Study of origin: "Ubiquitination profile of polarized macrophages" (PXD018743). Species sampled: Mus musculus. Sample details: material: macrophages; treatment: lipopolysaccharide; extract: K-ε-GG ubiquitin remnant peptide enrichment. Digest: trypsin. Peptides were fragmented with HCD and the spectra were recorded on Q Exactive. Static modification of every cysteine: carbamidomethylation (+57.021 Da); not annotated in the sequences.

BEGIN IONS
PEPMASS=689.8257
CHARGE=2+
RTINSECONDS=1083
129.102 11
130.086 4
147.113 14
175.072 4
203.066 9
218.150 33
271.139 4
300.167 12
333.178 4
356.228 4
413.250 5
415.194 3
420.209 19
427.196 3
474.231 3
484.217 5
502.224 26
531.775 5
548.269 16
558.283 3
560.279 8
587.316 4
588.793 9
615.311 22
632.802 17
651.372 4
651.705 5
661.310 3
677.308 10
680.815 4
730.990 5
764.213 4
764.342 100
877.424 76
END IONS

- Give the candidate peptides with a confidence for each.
  SDGK[GG]ISEQSDAK
P(correct): 99%
Competing matches: n/a

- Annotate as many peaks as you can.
  y_1 +K = 147.11; y_2 +A = 218.15; y_3 +D = 333.18; y_4 +S = 420.21; y_5 +Q = 548.27; y_6 +E = 677.31; y_7 +S = 764.34; y_8 +I = 877.42; y_9 2+ +K[GG] = 560.28; y_10 2+ +G = 588.79; b_2 +SD = 203.07; b_4 +GK[GG] = 502.22; b_5 +I = 615.31; y_1-H2O = 129.10; y_1-NH3 = 130.09; b_4-H2O = 484.22; a_2 = 175.07; a_4 = 474.23; a_5 = 587.32; parent-H2O 2+ = 680.82; internal-GK[GG] = 300.17; internal-K[GG]I = 356.23; internal-GK[GG]I = 413.25; internal-DGK[GG] = 415.19